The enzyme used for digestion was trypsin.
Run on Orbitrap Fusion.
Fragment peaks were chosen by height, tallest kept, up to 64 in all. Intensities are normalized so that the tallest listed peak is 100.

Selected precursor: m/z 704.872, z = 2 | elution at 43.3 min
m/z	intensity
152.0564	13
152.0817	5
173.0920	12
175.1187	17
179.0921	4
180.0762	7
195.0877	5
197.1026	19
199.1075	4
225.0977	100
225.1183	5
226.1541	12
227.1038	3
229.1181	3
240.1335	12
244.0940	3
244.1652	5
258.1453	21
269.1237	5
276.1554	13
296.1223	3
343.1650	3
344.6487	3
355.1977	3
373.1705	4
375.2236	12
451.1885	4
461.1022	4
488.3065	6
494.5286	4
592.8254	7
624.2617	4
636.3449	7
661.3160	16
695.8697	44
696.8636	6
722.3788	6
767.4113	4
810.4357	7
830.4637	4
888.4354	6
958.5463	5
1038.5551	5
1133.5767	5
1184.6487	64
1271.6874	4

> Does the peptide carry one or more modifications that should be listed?
No, nothing to report.

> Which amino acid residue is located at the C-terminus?
Lysine, i.e. K.

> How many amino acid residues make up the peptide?
12 amino acid residues.

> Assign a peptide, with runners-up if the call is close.
1. HSPEKVQDIVEK: 99%

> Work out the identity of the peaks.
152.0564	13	?
152.0817	5	?
173.0920	12	?
175.1187	17	?
179.0921	4	?
180.0762	7	?
195.0877	5	?
197.1026	19	a2
199.1075	4	int(PE-CO)
225.0977	100	b2
225.1183	5	?
226.1541	12	?
227.1038	3	int(PE)
229.1181	3	int(DI)
240.1335	12	?
244.0940	3	int(QD)
244.1652	5	?
258.1453	21	y2-H2O
269.1237	5	?
276.1554	13	y2
296.1223	3	?
343.1650	3	?
344.6487	3	?
355.1977	3	int(PEK)
373.1705	4	?
375.2236	12	y3
451.1885	4	b4
461.1022	4	?
488.3065	6	y4
494.5286	4	?
592.8254	7	y10^2
624.2617	4	?
636.3449	7	y11^2
661.3160	16	?
695.8697	44	parent-H2O^2
696.8636	6	?
722.3788	6	?
767.4113	4	?
810.4357	7	?
830.4637	4	y7
888.4354	6	?
958.5463	5	y8
1038.5551	5	?
1133.5767	5	b10
1184.6487	64	y10
1271.6874	4	y11

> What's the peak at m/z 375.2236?
m/z 375.2236 = y3; the last 3 residues (VEK), charge 1+.

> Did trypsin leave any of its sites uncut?
1 left uncut: after K5.

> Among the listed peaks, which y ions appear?
y2, y3, y4, y7, y8, y10 and y11.